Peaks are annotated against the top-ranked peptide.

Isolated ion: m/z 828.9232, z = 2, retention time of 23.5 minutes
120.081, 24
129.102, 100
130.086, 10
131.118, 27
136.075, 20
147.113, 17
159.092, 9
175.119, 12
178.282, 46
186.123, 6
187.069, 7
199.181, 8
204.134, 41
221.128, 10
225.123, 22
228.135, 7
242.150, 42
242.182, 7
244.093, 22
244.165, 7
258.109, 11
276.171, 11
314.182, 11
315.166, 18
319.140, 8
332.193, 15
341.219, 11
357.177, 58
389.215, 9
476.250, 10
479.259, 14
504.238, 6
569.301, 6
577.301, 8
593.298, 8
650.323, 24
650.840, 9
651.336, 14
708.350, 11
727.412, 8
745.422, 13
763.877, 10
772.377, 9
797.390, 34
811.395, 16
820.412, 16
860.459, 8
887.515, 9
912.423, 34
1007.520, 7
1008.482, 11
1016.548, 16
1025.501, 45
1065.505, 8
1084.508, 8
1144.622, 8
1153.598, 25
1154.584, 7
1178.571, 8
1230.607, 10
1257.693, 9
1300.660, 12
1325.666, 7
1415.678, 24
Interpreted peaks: 147.113: y1+ +K | 204.134: y2+ +G | 332.193: y3+ +Q | 479.259: y4+ +F | 593.298: y5+ +N | 650.323: y6+ +G | 797.390: y7+ +F | 912.423: y8+ +D | 1025.501: y9+ +L | 1153.598: y10+ +K | 577.301: y10++ | 1300.660: y11+ +F | 650.840: y11++ | 1415.678: y12+ +D | 708.350: y12++ | 772.377: y13++ +Q | 242.150: b2+ +LQ | 357.177: b3+ +D | 504.238: b4+ +F | 745.422: b6+ +KL | 860.459: b7+ +D | 1007.520: b8+ +F | 1178.571: b10+ +GN | 1325.666: b11+ +F | 129.102: y1-H2O+ | 130.086: y1-NH3+ | 186.123: y2-H2O+ | 314.182: y3-H2O+ | 315.166: y3-NH3+ | 1008.482: y9-NH3+ | 763.877: y13-NH3++ | 225.123: b2-NH3+ | 727.412: b6-H2O+ | 476.250: a4+ | 820.412: precursor-NH3++ | 244.093: QD internal | 276.171: FK internal | 319.140: FGN internal | 120.081: Imm-F | 651.336: y11++ isotope
Top candidate: LQDFKLDFGNFQGK [99%]
Formula: C77H113N19O22 | Calculated monoisotopic mass: 1655.8308 Da | Bonds covered: 13 of 13 | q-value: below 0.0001 | Neutral mass: 1655.832 Da

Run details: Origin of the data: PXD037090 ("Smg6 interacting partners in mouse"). The origin of the sample is Mus musculus. Conditions of this sample: material: chromatoid body from testis; genotype: Smg6 germ-cell conditional knockout (Ngn3-Cre); extract: DDX4 immunoprecipitation (chromatoid body isolation). Proteins were digested with trypsin. The measurements used LTQ Orbitrap Elite as the mass spectrometer and HCD for fragmentation.